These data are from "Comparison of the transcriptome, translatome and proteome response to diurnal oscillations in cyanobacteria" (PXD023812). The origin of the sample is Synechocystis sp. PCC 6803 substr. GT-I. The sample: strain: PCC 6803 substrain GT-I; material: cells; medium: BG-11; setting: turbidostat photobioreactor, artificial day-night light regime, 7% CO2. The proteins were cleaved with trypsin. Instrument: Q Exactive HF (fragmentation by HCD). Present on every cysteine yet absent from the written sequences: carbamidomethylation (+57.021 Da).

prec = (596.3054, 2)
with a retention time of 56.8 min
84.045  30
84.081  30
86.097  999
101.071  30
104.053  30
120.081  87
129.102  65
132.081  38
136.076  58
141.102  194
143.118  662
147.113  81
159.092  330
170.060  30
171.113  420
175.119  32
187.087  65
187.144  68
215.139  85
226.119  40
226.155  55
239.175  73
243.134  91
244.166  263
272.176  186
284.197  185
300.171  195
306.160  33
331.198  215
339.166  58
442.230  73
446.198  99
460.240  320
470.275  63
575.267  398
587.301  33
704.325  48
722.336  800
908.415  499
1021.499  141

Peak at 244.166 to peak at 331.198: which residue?
That is a gap of 87.032, so it matches serine (S) (residue mass 87.032).

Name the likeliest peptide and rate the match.
GILWFN[Deamidated]ESPK
Match confidence: firm, 99%

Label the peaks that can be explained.
86.097,L/I immonium
722.336,y6
143.118,a2
908.415,y7
171.113,b2
575.267,y5
159.092,W immonium
460.240,y4
244.166,y2
331.198,y3
300.171,LW internal
272.176,LW-28 internal
284.197,b3
1021.499,y8
446.198,y7-17^2
120.081,F immonium
147.113,y1
442.230,y4-18
129.102,y1-18
470.275,b4
226.155,y2-18
704.325,y6-18
587.301,precursor-18^2
84.081,K-17 immonium
84.045,E-18 immonium

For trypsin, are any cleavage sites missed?
Count: 0.

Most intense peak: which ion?
m/z 86.097: L/I immonium, the immonium ion of leucine or isoleucine.

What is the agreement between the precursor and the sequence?
Error -0.8 ppm vs. calculated m/z 596.3059.